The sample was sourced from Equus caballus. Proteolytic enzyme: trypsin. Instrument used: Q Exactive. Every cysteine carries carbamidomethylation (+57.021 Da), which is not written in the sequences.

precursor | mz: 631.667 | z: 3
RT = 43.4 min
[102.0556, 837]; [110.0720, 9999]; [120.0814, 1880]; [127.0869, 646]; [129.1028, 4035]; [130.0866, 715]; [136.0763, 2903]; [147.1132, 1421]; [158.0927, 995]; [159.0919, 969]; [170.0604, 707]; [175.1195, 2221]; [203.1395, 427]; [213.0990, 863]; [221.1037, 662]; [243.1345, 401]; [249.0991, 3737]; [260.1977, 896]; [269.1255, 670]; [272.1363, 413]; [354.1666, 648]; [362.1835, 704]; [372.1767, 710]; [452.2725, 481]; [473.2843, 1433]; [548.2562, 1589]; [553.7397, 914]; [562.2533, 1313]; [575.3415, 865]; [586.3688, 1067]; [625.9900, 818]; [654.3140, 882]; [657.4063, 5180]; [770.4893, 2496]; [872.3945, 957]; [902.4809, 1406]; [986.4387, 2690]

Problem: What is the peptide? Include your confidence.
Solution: ERLPCSENHLALALNR
Match probability: 99%
Not ruled out: none close

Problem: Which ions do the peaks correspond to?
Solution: 102.0556 [a1] | 110.0720 [immonium H] | 158.0927 [y1-NH3] | 175.1195 [y1] | 269.1255 [b2-NH3] | 272.1363 [y2-NH3] | 372.1767 [b6++] | 473.2843 [y4] | 553.7397 [b9-NH3++] | 562.2533 [b9++] | 586.3688 [y5] | 625.9900 [precursor-NH3+++] | 654.3140 [b11++] | 657.4063 [y6] | 770.4893 [y7] | 872.3945 [b7] | 986.4387 [b8]

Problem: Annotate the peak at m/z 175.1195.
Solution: m/z 175.1195 represents y1, namely the last residue (R), charge 1+.

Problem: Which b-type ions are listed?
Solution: b6, b7, b8, b9 and b11.

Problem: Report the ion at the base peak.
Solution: Ion immonium H is the peak at m/z 110.0720: the immonium ion of histidine.